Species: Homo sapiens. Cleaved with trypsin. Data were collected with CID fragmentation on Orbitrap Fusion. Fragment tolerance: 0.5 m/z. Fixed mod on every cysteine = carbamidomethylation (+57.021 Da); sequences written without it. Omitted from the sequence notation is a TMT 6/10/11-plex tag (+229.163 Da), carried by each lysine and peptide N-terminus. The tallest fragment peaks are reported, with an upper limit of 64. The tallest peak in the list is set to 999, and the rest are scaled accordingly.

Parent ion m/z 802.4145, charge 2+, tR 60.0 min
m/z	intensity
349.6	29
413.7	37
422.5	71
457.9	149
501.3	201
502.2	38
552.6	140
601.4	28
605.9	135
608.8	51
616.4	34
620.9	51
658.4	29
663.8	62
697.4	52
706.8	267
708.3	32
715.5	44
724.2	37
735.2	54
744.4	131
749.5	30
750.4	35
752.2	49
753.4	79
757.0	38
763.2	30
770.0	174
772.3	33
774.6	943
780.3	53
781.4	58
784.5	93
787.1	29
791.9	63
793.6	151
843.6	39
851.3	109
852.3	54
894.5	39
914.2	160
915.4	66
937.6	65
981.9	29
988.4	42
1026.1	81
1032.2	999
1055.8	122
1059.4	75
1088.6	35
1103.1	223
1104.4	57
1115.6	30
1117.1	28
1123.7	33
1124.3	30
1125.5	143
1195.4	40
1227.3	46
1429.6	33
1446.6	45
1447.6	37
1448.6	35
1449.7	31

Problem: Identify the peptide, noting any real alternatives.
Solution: FCNTVHDIVNR
Estimated confidence: 0.99
Not ruled out: nothing close

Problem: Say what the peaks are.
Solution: 501.3 y4 | 793.6 precursor-H2O(2+) | 552.6 b7(2+) | 851.3 b5 | 753.4 y6 | 752.2 b4 | 988.4 b6 | 502.2 y4 13C | 724.2 a4 | 616.4 y5 | 1429.6 b10

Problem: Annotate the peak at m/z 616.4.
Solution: The peak at m/z 616.4 is assigned to y5, which represents the last 5 residues (DIVNR), charge 1+.

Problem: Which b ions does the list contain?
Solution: b4, b5, b6, b7 and b10.